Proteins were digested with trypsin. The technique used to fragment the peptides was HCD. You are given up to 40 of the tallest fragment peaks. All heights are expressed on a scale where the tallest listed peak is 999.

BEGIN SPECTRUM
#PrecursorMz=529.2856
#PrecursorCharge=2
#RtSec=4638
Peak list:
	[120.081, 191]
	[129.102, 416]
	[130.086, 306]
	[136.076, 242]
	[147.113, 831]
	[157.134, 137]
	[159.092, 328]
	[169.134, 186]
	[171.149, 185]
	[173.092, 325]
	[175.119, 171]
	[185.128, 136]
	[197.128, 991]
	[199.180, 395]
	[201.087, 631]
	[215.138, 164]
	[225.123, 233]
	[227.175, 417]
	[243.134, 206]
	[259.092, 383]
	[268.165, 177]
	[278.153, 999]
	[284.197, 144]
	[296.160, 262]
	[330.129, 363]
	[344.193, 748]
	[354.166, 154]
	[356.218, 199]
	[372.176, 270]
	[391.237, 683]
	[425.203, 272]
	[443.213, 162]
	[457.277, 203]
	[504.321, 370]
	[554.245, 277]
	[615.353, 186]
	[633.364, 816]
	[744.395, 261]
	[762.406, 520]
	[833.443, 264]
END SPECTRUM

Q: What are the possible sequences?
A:
  (-17.03)-QLAEEILMK | 0.99

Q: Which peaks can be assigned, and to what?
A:
* 129.102 = y1-H2O+
* 130.086 = y1-NH3+
* 147.113 = y1+
* 157.134 = int(LA-CO)
* 173.092 = int(AE-CO)
* 185.128 = int(LA)
* 197.128 = a2+
* 199.180 = int(IL-CO)
* 201.087 = int(AE)
* 215.138 = int(EI-CO)
* 225.123 = b2+
* 227.175 = int(IL)
* 243.134 = int(EI)
* 259.092 = int(EE)
* 268.165 = a3+
* 278.153 = y2+
* 296.160 = b3+
* 330.129 = int(AEE)
* 354.166 = int(EEI-H2O)
* 356.218 = int(EIL)
* 372.176 = int(EEI)
* 391.237 = y3+
* 425.203 = b4+
* 443.213 = int(LAEE)
* 504.321 = y4+
* 554.245 = b5+
* 615.353 = y5-H2O+
* 633.364 = y5+
* 744.395 = y6-H2O+
* 762.406 = y6+
* 833.443 = y7+